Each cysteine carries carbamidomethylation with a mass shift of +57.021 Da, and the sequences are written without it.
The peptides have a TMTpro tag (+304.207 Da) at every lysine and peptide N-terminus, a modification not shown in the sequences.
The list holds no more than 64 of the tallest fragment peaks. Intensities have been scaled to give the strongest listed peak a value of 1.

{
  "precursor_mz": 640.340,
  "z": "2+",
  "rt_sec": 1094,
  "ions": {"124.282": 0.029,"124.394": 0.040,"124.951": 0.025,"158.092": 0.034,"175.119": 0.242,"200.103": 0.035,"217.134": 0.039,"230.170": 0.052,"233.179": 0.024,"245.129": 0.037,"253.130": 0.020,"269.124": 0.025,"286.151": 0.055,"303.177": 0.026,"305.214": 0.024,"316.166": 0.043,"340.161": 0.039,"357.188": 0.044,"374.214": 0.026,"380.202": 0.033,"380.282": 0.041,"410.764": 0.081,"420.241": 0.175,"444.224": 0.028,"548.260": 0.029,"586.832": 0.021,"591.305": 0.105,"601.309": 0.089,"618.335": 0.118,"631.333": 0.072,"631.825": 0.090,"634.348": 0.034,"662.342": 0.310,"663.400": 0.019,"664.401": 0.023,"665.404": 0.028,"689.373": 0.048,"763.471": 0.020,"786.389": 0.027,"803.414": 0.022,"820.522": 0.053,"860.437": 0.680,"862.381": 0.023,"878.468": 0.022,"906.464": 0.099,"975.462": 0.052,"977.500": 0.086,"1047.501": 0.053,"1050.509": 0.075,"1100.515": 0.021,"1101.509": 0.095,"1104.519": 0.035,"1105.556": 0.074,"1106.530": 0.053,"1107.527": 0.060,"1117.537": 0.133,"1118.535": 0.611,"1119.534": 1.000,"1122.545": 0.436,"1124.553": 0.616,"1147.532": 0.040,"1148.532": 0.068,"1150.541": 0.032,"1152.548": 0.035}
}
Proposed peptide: INAENCVR
Certainty: tentative
Close rivals: PSWSGSAGAR (doubtful)
The evidence is split between these peptides.
Precursor neutral mass: 1278.665 Da
Interpreted peaks for the first candidate:
y1 175.119
y4 548.260
y7 862.381
b7 1105.556
y1-NH3 158.092
precursor-H2O++ 631.333
precursor-NH3++ 631.825
intact tag 305.214

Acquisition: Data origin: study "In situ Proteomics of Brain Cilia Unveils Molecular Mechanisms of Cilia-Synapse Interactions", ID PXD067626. The analysed material came from Mus musculus. Conditions of this sample: extract: streptavidin-enriched biotinylated proteins; fraction: fraction 4. Proteolysis: trypsin. Peptide fragmentation: HCD.